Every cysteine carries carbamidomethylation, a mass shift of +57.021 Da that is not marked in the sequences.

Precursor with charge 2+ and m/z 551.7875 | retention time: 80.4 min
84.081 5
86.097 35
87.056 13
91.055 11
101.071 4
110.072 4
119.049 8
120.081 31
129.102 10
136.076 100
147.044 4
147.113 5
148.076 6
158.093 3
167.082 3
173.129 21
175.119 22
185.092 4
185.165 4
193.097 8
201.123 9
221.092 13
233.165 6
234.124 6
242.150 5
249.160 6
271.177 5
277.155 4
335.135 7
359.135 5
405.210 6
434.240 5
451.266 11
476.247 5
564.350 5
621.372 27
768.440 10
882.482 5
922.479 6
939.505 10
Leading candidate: YGNFGIYLR
Reliability: almost certain
Mods: none; Formula: C53H75N13O13; Theoretical neutral mass: 1101.5607 Da; Matched intensity: 71%; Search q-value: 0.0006; Source protein: Probable glycine dehydrogenase (decarboxylating) subunit 2 (gcvPB, P64219); Protein positions: 328-336; Species: Staphylococcus aureus; Precursor neutral mass: 1101.560 Da
Peak annotations: 175.119 is y1, 451.266 is y3, 564.350 is y4, 621.372 is y5, 768.440 is y6, 882.482 is y7, 939.505 is y8, 221.092 is b2, 335.135 is b3, 158.093 is y1-NH3, 271.177 is y2-NH3, 434.240 is y3-NH3, 922.479 is y8-NH3, 193.097 is a2, 249.160 is int IY-CO, 277.155 is int IY, 86.097 is imm L/I, 87.056 is imm N, 120.081 is imm F, 136.076 is imm Y

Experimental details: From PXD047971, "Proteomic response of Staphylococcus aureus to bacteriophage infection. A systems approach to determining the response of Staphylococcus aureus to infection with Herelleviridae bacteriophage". Sample origin: Staphylococcus aureus. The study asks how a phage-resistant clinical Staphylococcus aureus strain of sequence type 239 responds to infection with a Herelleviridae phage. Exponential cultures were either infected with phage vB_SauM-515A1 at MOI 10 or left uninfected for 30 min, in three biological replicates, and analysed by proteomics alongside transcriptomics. Sample conditions: strain: SA191REV (sequence type 239); material: cells; medium: LB. Protein digestion was performed with trypsin. Instrument used: Q Exactive HF.